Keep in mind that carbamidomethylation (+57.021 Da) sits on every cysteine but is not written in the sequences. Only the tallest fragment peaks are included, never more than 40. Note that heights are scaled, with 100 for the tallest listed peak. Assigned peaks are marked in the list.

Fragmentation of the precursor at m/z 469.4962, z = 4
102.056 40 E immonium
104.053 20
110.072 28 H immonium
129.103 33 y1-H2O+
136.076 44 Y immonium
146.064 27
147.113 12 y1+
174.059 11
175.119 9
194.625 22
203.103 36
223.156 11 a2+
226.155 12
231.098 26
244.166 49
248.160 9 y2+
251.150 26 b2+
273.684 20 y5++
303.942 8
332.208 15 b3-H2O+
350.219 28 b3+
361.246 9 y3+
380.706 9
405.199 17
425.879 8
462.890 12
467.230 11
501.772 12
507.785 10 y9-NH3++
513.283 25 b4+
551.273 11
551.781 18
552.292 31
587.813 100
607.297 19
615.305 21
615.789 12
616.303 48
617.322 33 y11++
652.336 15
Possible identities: {"HLVYESDQNKDGKLTK": "confident, 99%"}
Chemical formula: C81H131N23O28
Monoisotopic mass: 1873.9534 Da
Share of listed intensity explained: 38%
Protein match: Calumenin (Calu, O35887)
Location: 272-287
Taxon: Mus musculus
Neutral mass: 1873.956 Da
Residues the ladder does not order: H1-L2, S6-D11, G12-K13

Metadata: Sampled organism(s): Mus musculus. Recorded for this sample: genotype: wild type; health: healthy. Proteins were subjected to digestion with trypsin. Which instrument and fragmentation? Q Exactive HF-X and HCD.